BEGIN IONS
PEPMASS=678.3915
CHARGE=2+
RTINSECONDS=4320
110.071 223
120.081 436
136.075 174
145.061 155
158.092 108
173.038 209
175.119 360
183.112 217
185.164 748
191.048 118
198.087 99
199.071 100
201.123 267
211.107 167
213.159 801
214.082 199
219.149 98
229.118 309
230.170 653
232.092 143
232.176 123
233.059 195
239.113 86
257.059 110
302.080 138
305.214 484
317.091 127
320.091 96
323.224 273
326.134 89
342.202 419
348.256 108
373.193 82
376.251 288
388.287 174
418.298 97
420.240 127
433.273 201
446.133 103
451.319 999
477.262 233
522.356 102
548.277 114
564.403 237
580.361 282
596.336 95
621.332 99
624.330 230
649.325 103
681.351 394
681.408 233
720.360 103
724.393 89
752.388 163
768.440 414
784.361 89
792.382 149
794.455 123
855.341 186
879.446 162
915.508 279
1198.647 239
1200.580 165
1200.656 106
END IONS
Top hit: LVEVFSTEK(+304.21)
Match confidence: 99%
Mods: a TMTpro tag on K9; Calculated monoisotopic mass: 1354.7669 Da; Cleavages seen: 7 of 8; Taxon: Mus musculus; Observed mass: 1354.768 Da; Order not fixed by the main ion series: L1-V2
Fragment annotation:
120.081,immonium F
185.164,a2
213.159,b2
305.214,tag ion
342.202,b3
451.319,y1
580.361,y2
681.408,y3
768.440,y4
915.508,y5

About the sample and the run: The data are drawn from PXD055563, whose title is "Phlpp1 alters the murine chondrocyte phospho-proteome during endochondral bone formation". Organism of origin: Mus musculus. The enzyme used for digestion was trypsin. Source instrument: Orbitrap Fusion Lumos.